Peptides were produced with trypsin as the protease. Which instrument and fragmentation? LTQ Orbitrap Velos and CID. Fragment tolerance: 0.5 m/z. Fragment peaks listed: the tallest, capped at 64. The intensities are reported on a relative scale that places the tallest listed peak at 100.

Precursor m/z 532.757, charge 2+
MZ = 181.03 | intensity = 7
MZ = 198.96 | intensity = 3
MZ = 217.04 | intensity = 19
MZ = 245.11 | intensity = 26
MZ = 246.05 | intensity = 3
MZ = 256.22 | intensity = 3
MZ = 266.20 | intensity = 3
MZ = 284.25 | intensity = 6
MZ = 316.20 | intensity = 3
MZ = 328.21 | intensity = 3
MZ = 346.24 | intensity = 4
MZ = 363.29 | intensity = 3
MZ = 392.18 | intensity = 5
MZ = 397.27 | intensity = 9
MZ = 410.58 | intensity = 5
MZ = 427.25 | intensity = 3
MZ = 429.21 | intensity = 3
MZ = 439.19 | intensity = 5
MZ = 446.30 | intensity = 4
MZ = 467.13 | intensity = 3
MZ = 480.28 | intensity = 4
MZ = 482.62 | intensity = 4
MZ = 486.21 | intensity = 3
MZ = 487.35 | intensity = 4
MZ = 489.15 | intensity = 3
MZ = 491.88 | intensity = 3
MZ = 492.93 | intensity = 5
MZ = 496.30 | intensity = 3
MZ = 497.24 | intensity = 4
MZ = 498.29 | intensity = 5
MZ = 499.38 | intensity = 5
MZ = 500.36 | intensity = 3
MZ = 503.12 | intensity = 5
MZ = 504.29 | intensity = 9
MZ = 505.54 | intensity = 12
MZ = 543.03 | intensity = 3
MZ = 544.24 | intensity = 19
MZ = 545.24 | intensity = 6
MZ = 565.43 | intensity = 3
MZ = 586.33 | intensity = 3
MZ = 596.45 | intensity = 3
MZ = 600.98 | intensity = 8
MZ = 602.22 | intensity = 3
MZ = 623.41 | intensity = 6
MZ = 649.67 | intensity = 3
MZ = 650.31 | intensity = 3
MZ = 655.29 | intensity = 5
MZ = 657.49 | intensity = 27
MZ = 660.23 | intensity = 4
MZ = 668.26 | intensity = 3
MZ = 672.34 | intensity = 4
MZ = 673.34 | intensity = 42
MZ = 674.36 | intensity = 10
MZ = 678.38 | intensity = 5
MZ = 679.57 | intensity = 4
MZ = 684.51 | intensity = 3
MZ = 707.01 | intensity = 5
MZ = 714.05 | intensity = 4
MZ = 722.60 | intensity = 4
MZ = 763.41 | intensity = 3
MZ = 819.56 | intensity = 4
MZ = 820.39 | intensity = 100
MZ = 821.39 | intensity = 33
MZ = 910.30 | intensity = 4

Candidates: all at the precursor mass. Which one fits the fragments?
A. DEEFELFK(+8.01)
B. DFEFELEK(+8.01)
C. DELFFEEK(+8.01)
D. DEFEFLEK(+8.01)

Candidate D, DEFEFLEK(+8.01). b and y ion matches: 8 for A, 6 for B, 7 for C and 10 for D.

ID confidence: 0.99
Peak assignments: 217.04 = a2 | 245.11 = b2 | 266.20 = y2-H2O | 284.25 = y2 | 392.18 = b3 | 397.27 = y3 | 503.12 = b4-H2O | 544.24 = y4 | 545.24 = y4 M+1 | 650.31 = b5-H2O | 668.26 = b5 | 673.34 = y5 | 674.36 = y5 M+1 | 763.41 = b6-H2O | 820.39 = y6 | 821.39 = y6 M+1